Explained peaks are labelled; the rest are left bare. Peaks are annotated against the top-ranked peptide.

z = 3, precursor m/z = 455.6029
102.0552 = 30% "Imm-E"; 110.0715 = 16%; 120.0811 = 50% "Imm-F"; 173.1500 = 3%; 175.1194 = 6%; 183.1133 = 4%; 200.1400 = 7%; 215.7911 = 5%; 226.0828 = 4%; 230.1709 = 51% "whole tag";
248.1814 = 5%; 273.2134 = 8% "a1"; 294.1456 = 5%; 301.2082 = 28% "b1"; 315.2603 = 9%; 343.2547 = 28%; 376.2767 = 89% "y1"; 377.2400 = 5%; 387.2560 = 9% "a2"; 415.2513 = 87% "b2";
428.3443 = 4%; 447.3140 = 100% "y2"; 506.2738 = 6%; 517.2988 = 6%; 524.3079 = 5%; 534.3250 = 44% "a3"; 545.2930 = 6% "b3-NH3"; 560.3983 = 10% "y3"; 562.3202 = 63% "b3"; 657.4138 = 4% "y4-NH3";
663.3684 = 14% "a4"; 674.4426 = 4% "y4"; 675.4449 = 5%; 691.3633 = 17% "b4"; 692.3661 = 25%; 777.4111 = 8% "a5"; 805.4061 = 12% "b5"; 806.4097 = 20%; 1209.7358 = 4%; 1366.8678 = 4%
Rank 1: [TMT6plex]-ANFENLAK[TMT6plex]
Certainty: secure
Theoretical neutral mass: 1363.7865 Da
Precursor mass error: +0.2 ppm
Matched intensity: 78%
Source protein: Src substrate cortactin (CTTN, Q14247)
Protein positions: 352-359
Order taken from the database: none

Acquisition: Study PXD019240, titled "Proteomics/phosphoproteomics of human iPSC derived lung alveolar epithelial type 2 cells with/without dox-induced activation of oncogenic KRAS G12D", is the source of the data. The sample originates from Homo sapiens. Conditions of this sample: strain: iPSC line with NKX2-1 GFP and SFTPC tdTomato reporters; material: iPSC-derived alveolar epithelial type 2 cells; genotype: doxycycline-inducible KRAS G12D in AAVS1; extract: whole proteome; tmt mix: doxycycline vs vehicle. Proteolysis was carried out with trypsin. Acquired on Q Exactive HF-X. The software merged each recognised isotope cluster into one peak at charge 1.